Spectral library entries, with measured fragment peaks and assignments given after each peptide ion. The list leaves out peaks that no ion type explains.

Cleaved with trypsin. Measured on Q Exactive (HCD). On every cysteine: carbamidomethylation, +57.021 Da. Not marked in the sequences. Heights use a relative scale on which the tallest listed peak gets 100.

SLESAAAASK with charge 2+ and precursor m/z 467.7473
129.102 [17] [y1-H2O] 130.087 [8] [y1-NH3] 147.112 [11] [y1] 173.128 [100] [a2] 201.123 [23] [b2] 230.113 [4] [SAA internal] 234.146 [9] [y2] 301.150 [4] [SAAA internal] 305.181 [6] [y3] 376.218 [10] [y4]
447.257 [8] [y5] 518.291 [6] [y6] 605.325 [17] [y7] 716.349 [6] [y8-H2O] 734.367 [23] [y8]
Probability correct: 99%

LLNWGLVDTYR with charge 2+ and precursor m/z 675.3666
136.076 [35] [Y immonium] 159.091 [23] [W immonium] 171.113 [4] [GL internal] 175.119 [18] [y1] 199.180 [65] [a2] 227.175 [35] [b2] 228.134 [9] [LN internal] 273.134 [28] [NW-CO internal] 301.127 [11] [NW internal] 321.153 [3] [y2-NH3]
338.181 [5] [y2] 341.218 [29] [b3] 358.150 [8] [NWG internal] 439.229 [36] [y3] 471.236 [6] [LNWG internal] 553.766 [4] [y9-NH3^2+] 554.256 [27] [y4] 567.290 [4] [b5-NH3] 653.324 [29] [y5] 666.847 [4] [precursor-NH3^2+]
766.409 [20] [y6] 823.429 [100] [y7] 992.486 [4] [y8-NH3] 1009.508 [38] [y8] 1106.534 [10] [y9-NH3] 1123.549 [43] [y9]
Probability correct: 99%

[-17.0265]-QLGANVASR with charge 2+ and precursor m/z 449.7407
112.087 [29] [R-NH3 immonium] 158.092 [25] [y1-NH3] 175.119 [97] [y1] 197.127 [47] [a2] 225.123 [47] [b2] 243.110 [20] [GAN internal] 254.150 [23] [a3] 262.151 [52] [y2] 282.144 [22] [b3] 316.163 [18] [y3-NH3]
333.188 [100] [y3] 385.218 [22] [y8-H2O^2+] 432.260 [40] [y4] 529.273 [26] [y5-NH3] 546.298 [70] [y5] 674.354 [24] [y7]
Probability correct: 99%

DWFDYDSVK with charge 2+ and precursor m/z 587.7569
120.081 [31] [F immonium] 129.102 [15] [y1-H2O] 130.087 [15] [y1-NH3] 136.075 [17] [Y immonium] 147.112 [29] [y1] 159.091 [27] [W immonium] 246.181 [7] [y2] 274.118 [100] [a2] 284.100 [23] [b2-H2O] 302.112 [32] [b2]
333.212 [16] [y3] 448.239 [9] [y4] 481.158 [7] [DYDS internal] 611.303 [26] [y5] 726.329 [21] [y6] 873.397 [49] [y7]
Probability correct: 99%

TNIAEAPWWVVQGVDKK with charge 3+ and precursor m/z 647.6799
129.102 [35] [y1-H2O] 130.086 [13] [y1-NH3] 147.113 [24] [y1] 159.091 [33] [W immonium] 188.103 [12] [a2] 199.072 [7] [b2-NH3] 216.098 [100] [b2] 275.208 [13] [y2] 312.157 [6] [b3-NH3] 329.180 [9] [b3]
470.217 [14] [PWW internal] 546.323 [18] [y5] 671.363 [34] [y11^2+] 674.383 [13] [y6] 706.886 [17] [y12^2+] 773.437 [25] [y7] 872.517 [28] [y8] 1058.592 [31] [y9] 1341.718 [15] [y11]
Probability correct: 99%

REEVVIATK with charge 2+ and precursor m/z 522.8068
129.102 [79] [y1-H2O] 130.086 [47] [y1-NH3] 147.112 [71] [y1] 173.091 [8] [AT internal] 185.128 [5] [IA internal] 230.150 [22] [y2-H2O] 248.160 [59] [y2] 301.187 [8] [y3-H2O] 307.167 [5] [b5^2+] 319.197 [29] [y3]
415.192 [10] [b3] 432.284 [7] [y4] 486.265 [4] [a4] 497.230 [5] [b4-NH3] 513.796 [19] [precursor-H2O^2+] 514.257 [27] [b4] 585.337 [17] [a5] 596.302 [9] [b5-NH3] 613.329 [100] [b5] 698.418 [32] [a6]
709.388 [4] [b6-NH3] 726.413 [81] [b6] 769.453 [38] [a7] 780.423 [7] [b7-NH3] 797.451 [66] [b7] 870.505 [22] [a8] 880.484 [10] [b8-H2O] 898.505 [15] [b8]
Probability correct: 99%